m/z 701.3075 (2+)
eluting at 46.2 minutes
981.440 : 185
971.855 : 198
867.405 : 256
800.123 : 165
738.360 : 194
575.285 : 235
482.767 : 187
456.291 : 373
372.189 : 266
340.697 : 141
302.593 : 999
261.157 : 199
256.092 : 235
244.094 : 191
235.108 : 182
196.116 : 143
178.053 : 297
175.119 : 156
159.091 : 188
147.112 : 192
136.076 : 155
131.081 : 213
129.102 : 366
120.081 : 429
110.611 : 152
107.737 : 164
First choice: ASDFNEYWQGGK
Certainty: 99%
Modifications: none
Formula: C63H84N16O21
Monoisotopic mass: 1400.5997 Da
Matched intensity: 51%
Bonds covered: 6 of 11
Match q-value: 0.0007
Protein match: Peptidase M28 domain-containing protein (ASPBRDRAFT_44760, A0A1L9UFV9)
Organism: Aspergillus brasiliensis
Precursor neutral mass: 1400.600 Da
Residues whose order the peaks leave open: A1-F4, W8-Q9
Interpreted peaks:
imm(F) 120.081
y1-H2O+ 129.102
a2+ 131.081
imm(Y) 136.076
y1+ 147.112
imm(W) 159.091
internal NE 244.094
b3-H2O+ 256.092
y3+ 261.157
y4-NH3+ 372.189
y5+ 575.285
y6+ 738.360
y7+ 867.405
y8+ 981.440

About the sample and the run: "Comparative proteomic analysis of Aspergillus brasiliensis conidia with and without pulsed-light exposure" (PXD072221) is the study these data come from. Species: Aspergillus brasiliensis CBS 101740. Proteins were cut into peptides with trypsin. Recorded on Q Exactive HF.